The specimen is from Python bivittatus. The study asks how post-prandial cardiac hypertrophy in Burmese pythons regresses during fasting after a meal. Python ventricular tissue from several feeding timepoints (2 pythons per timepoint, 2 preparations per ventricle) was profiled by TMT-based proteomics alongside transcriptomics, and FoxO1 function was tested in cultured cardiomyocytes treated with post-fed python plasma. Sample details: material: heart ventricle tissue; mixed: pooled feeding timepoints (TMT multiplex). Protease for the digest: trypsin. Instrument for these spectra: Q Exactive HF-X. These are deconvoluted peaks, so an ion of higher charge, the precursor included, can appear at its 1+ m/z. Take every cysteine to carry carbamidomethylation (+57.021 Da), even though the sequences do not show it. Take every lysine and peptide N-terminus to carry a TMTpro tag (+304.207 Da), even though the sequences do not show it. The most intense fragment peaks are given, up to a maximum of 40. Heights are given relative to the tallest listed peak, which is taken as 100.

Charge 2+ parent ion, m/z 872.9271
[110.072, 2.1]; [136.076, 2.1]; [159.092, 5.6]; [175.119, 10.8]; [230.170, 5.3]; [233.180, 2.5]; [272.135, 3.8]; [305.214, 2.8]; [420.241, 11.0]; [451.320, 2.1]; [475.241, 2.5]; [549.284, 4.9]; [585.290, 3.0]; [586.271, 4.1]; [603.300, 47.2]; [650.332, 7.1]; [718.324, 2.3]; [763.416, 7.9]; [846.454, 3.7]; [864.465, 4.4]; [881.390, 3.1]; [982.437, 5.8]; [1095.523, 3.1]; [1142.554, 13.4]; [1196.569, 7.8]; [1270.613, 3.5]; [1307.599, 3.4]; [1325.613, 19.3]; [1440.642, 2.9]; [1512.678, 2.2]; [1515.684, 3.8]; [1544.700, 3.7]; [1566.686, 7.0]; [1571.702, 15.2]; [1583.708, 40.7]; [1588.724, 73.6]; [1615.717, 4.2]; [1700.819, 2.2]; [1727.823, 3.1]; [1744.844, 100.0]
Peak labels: 175.119 -> y1 +R; 475.241 -> y3 +WN; 603.300 -> y4 +Q; 718.324 -> y5 +D; 881.390 -> y6 +Y; 982.437 -> y7 +T; 1095.523 -> y8 +I; 1196.569 -> y9 +T; 1325.613 -> y10 +E; 420.241 -> b1 +D; 549.284 -> b2 +E; 650.332 -> b3 +T; 763.416 -> b4 +I; 864.465 -> b5 +T; 1142.554 -> b7 +YD; 1270.613 -> b8 +Q; 272.135 -> y2-NH3; 585.290 -> y4-H2O; 586.271 -> y4-NH3; 1307.599 -> y10-H2O; 846.454 -> b5-H2O; 1744.844 -> precursor; 136.076 -> imm. Y; 159.092 -> imm. W; 305.214 -> whole tag
Sequences that fit:
- DETITYDQWNR (almost certain)
Modifications: only the fixed ones
Formula: C70[13C]7H114N18[15N]2O26
Precursor mass error: +0.4 ppm
Backbone bonds with an ion: 9 of 10
Protein match: Glycogen debranching enzyme (AGL, A0A9F2NVA4)
Residues: 1318-1328
Order not shown by the fragments: W9-N10